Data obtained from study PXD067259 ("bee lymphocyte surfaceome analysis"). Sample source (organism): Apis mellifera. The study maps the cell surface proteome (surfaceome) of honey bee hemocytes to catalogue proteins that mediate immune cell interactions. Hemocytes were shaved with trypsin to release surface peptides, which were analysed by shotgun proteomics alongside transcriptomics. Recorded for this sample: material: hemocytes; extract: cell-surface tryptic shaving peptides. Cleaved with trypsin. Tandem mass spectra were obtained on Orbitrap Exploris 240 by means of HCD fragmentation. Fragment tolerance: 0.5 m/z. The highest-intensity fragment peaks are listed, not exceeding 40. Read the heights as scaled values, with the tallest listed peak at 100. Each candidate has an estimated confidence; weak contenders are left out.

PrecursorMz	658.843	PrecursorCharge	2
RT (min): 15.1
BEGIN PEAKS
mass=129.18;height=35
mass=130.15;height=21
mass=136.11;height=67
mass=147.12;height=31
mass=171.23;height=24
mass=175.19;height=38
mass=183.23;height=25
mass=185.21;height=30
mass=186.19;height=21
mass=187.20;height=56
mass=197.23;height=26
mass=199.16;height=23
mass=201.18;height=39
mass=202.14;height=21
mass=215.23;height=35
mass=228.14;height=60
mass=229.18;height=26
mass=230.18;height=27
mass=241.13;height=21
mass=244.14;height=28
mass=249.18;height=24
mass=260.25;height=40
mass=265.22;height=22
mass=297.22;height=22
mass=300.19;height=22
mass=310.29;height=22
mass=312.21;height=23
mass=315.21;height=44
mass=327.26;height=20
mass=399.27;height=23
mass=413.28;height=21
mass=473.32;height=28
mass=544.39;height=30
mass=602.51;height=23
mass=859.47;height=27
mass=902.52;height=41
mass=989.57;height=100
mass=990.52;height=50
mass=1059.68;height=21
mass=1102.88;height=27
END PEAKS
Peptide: LTISGNEEQVAR
How sure: 99%
Mods: none
Elemental formula: C54H93N17O21
Monoisotopic mass: 1315.6732 Da
Matched intensity: 41%
Cleavages seen: 5 of 11
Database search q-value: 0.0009
Protein's organism: Apis mellifera
Specificity: one end was not made by the enzyme
Residues whose order the peaks leave open: L1-T2, G5-E8, Q9-A11
Assignments:
y1	175.19
a2	187.20
b2-H2O	197.23
b2	215.23
y2-H2O	228.14
a3	300.19
b3-H2O	310.29
y3-H2O	327.26
y4	473.32
y5 or y11²⁺	602.51
y8	902.52
y9	989.57
y9 13C	990.52